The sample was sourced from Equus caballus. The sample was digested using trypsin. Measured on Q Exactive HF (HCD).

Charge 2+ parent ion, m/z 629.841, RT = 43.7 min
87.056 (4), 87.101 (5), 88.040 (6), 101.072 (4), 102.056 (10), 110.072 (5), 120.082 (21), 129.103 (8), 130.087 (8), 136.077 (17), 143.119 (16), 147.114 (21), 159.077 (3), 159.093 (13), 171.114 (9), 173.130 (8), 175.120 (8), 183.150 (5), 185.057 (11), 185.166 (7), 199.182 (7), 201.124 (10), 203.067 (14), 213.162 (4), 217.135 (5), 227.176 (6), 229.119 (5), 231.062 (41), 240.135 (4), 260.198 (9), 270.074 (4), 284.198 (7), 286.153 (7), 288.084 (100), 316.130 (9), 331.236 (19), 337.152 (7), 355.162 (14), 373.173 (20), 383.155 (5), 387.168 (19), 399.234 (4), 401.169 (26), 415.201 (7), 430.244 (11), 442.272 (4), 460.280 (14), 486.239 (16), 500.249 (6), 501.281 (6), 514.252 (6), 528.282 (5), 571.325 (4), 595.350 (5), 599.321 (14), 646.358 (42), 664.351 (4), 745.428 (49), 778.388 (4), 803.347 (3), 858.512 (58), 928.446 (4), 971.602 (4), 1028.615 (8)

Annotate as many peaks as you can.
{"147.11": "y(1)", "260.20": "y(2)", "331.24": "y(3)", "460.28": "y(4)", "646.36": "y(5)", "745.43": "y(6)", "858.51": "y(7)", "971.60": "y(8)", "1028.62": "y(9)", "231.06": "b(2)", "288.08": "b(3)", "401.17": "b(4)", "514.25": "b(5)", "928.45": "b(8)", "129.10": "y(1)-H2O", "130.09": "y(1)-NH3", "442.27": "y(4)-H2O", "270.07": "b(3)-H2O", "383.16": "b(4)-H2O", "88.04": "a(1)", "203.07": "a(2)", "373.17": "a(4)", "143.12": "internal-GL-CO", "171.11": "internal-GL", "185.17": "internal-LV-CO", "199.18": "internal-LL-CO", "213.16": "internal-LV", "227.18": "internal-LL", "284.20": "internal-GLL", "316.13": "internal-WE", "387.17": "internal-WEA", "415.20": "internal-VWE", "486.24": "internal-VWEA", "528.28": "internal-LVWE", "102.06": "imm E", "159.09": "imm W"}

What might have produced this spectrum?
DDGLLVWEAIK, probability 0.99

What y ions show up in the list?
y1, y2, y3, y4, y5, y6, y7, y8 and y9.